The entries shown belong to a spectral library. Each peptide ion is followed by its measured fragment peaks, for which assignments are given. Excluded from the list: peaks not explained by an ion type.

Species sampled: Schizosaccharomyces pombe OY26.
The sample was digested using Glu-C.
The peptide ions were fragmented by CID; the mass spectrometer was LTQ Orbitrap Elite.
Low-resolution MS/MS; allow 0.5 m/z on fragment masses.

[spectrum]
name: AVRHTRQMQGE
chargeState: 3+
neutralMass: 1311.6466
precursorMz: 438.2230
148.0, 6 y1
205.0, 9 y2
333.2, 2 y3
361.0, 17 b6(2+)
370.4, 12 b9(3+)
389.4, 23 b10(3+)
491.0, 27 b8(2+)
546.2, 10 b9-17(2+) or b9-18(2+)
555.0, 100 b9(2+)
583.5, 64 b10(2+)
592.4, 3 y5
Conf.: 99%

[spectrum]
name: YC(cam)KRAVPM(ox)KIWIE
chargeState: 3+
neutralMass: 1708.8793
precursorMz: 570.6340
261.1, 11 y2
324.1, 14 b2
389.7, 45 b6(2+)
424.3, 10 a3
438.4, 14 b7(2+)
467.0, 56 y7(2+)
516.3, 36 y8(2+) or y12(3+)
521.9, 63 b12(3+)
662.2, 26 b5-17
679.4, 20 b5
694.1, 100 y11(2+)
725.7, 94 b11(2+)
774.3, 22 y12(2+)
778.4, 72 b6
779.4, 31 b6+i
782.3, 99 b12(2+)
932.5, 28 y7
933.4, 14 y7+i
Conf.: 99%

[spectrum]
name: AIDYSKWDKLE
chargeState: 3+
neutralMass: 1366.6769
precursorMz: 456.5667
157.1, 6 a2
185.1, 4 b2
535.0, 8 y8(2+)
583.5, 3 y9-18(2+)
592.5, 100 y9(2+)
649.1, 3 y10(2+)
Conf.: 99%

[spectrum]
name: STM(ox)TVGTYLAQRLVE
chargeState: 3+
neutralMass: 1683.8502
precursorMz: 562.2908
247.1, 6 y2
516.3, 7 y4
521.3, 4 b10(2+)
644.4, 12 y5
654.4, 12 b12-18(2+)
663.4, 24 b12(2+)
710.9, 19 b13-18(2+)
715.4, 11 y6
716.5, 2 y6+i
719.9, 45 b13(2+)
760.4, 32 b14-18(2+)
769.5, 100 b14(2+)
857.3, 8 b8
Conf.: 99%